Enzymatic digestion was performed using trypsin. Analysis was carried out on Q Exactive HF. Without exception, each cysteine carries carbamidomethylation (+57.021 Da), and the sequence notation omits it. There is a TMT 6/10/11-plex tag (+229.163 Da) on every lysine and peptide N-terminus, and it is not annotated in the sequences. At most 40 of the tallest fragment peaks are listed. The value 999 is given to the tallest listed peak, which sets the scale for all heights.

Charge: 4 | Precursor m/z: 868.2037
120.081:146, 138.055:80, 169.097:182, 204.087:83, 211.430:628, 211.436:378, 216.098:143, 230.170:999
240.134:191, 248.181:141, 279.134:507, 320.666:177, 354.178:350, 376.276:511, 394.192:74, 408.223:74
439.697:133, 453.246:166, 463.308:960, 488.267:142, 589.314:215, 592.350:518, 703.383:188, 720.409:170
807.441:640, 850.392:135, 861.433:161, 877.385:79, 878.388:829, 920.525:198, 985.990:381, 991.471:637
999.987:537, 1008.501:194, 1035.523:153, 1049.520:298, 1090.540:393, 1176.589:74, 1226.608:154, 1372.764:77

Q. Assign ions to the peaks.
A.
120.081	immonium F
169.097	int(PA)
216.098	int(NT)
230.170	tag ion
240.134	int(PAA)
354.178	int(PAAN)
376.276	y_1+
453.246	int(PAANV)
463.308	y_2+
488.267	b_3+
589.314	b_4+
592.350	y_3+
703.383	y_4-NH3+
720.409	y_4+
807.441	y_5+
850.392	a_6+
878.388	b_6+
920.525	y_6+
991.471	b_7+
999.987	b_13++
1049.520	b_14++
1090.540	b_8+
1372.764	y_11+

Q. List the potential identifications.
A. GSNTCELVFEDCKVPAANVLSQESK, very strong

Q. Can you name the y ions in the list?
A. y1, y2, y3, y4, y5, y6 and y11.

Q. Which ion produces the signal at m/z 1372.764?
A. Peak at m/z 1372.764, assigned y_11+: the last 11 residues (PAANVLSQESK), charge 1+.

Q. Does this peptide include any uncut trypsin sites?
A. 1 missed: after K13.

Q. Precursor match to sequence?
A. Expected m/z 868.2032; deviation +0.6 ppm.